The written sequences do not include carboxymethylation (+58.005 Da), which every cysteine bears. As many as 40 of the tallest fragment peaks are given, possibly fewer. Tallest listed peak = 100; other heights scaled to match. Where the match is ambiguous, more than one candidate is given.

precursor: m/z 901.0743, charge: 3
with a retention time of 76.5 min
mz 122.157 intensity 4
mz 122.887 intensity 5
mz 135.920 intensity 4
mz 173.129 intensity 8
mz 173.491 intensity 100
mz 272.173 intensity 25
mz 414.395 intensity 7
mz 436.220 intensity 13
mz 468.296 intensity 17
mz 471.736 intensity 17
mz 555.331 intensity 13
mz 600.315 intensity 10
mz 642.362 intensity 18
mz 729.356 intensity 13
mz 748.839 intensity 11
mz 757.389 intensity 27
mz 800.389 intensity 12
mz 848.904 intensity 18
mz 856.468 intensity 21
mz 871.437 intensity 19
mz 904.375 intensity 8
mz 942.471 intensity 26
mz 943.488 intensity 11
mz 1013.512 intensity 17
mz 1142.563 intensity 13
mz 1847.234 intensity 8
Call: SRNLEEAAAAEQGGGCDQVDSSPVPR
Match probability: 99%
Modified residues: only the fixed ones
Theoretical neutral mass: 2700.2045 Da
Error: -1.3 ppm
Share of listed intensity explained: 59%
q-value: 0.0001
Source protein: Inner nuclear membrane protein Man1 (LEMD3, Q9Y2U8)
Residues: 331-356
Taxon: Homo sapiens
Observed mass: 2700.201 Da
Assigned peaks:
  272.173 y2
  436.220 b8^2+
  468.296 y4
  471.736 b9^2+
  555.331 y5
  600.315 b5
  642.362 y6
  729.356 b6
  757.389 y7
  800.389 b7
  856.468 y8
  871.437 b8
  942.471 b9
  1013.512 b10
  1142.563 b11

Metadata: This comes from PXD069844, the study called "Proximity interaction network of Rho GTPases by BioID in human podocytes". The sample originates from Homo sapiens. Sample conditions: material: immortalized podocytes, streptavidin pulldown; treatment: BioID bait Cdc42; genotype: wild type. Enzyme: trypsin. MS used: Orbitrap Fusion.